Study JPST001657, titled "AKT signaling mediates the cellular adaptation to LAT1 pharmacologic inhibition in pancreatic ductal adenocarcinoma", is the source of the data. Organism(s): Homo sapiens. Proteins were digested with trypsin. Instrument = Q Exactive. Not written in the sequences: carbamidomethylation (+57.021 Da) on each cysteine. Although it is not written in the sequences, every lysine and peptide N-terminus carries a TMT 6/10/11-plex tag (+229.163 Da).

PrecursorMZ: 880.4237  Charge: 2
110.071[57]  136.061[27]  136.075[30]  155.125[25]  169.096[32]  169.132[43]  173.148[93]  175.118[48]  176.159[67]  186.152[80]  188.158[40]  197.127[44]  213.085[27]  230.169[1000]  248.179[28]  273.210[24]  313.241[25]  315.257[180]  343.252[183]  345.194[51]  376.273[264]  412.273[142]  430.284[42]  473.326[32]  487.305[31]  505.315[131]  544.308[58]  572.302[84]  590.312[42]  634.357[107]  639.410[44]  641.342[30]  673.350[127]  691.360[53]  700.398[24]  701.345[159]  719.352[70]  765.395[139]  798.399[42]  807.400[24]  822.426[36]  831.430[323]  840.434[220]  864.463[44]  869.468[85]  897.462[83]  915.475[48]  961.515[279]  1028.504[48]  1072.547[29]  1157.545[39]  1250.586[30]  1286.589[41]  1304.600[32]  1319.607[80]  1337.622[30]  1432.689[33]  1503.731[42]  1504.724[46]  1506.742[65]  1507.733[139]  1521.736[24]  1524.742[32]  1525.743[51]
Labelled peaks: 376.273: y_1, 505.315: y_2, 634.357: y_3, 765.395: y_4, 864.463: y_5, 961.515: y_6, 1250.586: y_8, 343.252: b_1, 487.305: y_2-H2O, 1072.547: y_7-H2O, 1319.607: y_9-H3PO4, 412.273: b_2-H3PO4, 572.302: b_3-H3PO4, 701.345: b_4-H3PO4, 798.399: b_5-H3PO4, 897.462: b_6-H3PO4, 1028.504: b_7-H3PO4, 1157.545: b_8-H3PO4, 1286.589: b_9-H3PO4, 315.257: a_1, 831.430: p-H3PO4++, 169.132: internal PV-CO, 197.127: internal PV, 230.169: whole tag
Top hit: LS[+79.9663]CEPVMEEK (0.99)
Mass error: -0.6 ppm
Cleavages seen: 8 of 9
Protein match: Cdc42 effector protein 3 (CDC42EP3, Q9UKI2)
Protein positions: 143-152
Measured neutral mass: 1758.833 Da